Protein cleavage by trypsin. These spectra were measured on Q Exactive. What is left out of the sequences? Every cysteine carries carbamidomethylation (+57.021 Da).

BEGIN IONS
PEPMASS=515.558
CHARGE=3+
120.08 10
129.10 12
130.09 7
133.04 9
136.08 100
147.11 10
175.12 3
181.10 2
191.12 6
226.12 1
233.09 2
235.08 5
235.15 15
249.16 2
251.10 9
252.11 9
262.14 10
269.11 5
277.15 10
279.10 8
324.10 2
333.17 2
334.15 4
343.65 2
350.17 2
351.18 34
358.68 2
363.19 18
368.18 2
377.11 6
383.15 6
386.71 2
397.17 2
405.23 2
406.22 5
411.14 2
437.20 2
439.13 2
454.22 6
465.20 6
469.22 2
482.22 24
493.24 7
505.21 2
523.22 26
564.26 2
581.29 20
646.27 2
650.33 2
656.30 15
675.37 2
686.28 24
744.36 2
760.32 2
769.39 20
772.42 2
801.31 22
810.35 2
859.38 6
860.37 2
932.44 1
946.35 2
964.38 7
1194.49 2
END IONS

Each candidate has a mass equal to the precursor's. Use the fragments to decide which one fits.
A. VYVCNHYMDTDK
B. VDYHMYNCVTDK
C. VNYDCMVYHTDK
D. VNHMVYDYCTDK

D, that is, VNHMVYDYCTDK.

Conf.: 99%
Fragment annotation:
| m/z | ion |
|---|---|
| 129.10 | y1-H2O |
| 130.09 | y1-NH3 |
| 133.04 | Imm-C(cam) |
| 136.08 | Imm-Y |
| 147.11 | y1 |
| 251.10 | int(YD-CO) |
| 252.11 | int(NH) |
| 262.14 | y2 |
| 269.11 | int(HM) |
| 279.10 | int(YD) |
| 324.10 | int(YC) |
| 333.17 | b3-H2O |
| 334.15 | b3-NH3 |
| 343.65 | y5 2+ |
| 351.18 | b3 |
| 363.19 | y3 |
| 368.18 | int(HMV) |
| 377.11 | int(CTD) |
| 383.15 | int(NHM) |
| 439.13 | int(DYC) |
| 454.22 | a4 |
| 465.20 | b4-NH3 |
| 482.22 | b4 |
| 505.21 | y4-H2O |
| 523.22 | y4 |
| 564.26 | b5-NH3 |
| 581.29 | b5 |
| 686.28 | y5 |
| 744.36 | b6 |
| 801.31 | y6 |
| 859.38 | b7 |
| 964.38 | y7 |
| 1194.49 | y9 |